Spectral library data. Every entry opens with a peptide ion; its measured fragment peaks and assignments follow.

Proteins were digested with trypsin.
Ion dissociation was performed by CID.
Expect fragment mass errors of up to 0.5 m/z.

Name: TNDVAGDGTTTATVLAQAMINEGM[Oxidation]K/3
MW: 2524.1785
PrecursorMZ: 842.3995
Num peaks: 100
314.11 10 b3-NH3
331.06 15
351.03 14
430.29 19 b4
462.16 10
480.31 27 y4
501.26 11 b5
510.43 10
513.24 10
515.33 12
530.35 10 a6
559.03 10
594.26 82 y5
643.72 64
644.56 24
652.81 20 b14^2
692.08 11
695.35 12
700.45 25
701.53 16
707.36 52 y6
708.52 15 y6 13C
709.54 57 b15^2
719.75 10
726.79 13
736.00 16 b16-H2O^2
739.19 10
742.49 10
745.09 34 b16^2
757.38 13
773.18 22
774.43 57
775.52 14
780.40 11
786.15 10
799.86 10
800.52 11
807.69 15
815.03 18
820.46 15
821.53 34
822.48 19
823.46 13
824.76 54
825.61 14
830.54 35
831.42 14
888.47 15
891.60 11
892.40 12 y8-NH3
893.17 10
895.44 11
900.75 16
909.67 77
910.63 49
915.61 10
930.81 11
947.87 10
966.62 26 b20^2
967.60 18
970.70 11
1007.85 11
1011.85 14
1013.43 83 y20^2
1015.59 14
1020.61 25
1023.20 14
1024.88 18
1034.14 14
1037.67 61 y9
1038.74 25 y9 13C
1039.87 23
1040.98 15
1048.74 100 y21^2
1059.56 15
1069.58 14
1088.41 36 b22^2
1098.18 34 y22^2
1102.09 11
1104.35 11
1105.57 14
1108.56 30 y10
1109.74 14 y10 13C
1116.70 10 b23^2
1146.96 10
1155.98 38 y23^2
1156.76 10
1169.75 10
1187.71 34
1188.62 13
1190.00 21 b24^2
1205.72 12
1221.70 13 y11
1222.75 13 y11 13C
1286.57 12
1304.62 33 b14
1305.79 13 b14 13C
1390.84 11
1417.94 11
1418.87 13
Assignment confidence: almost certain, 99%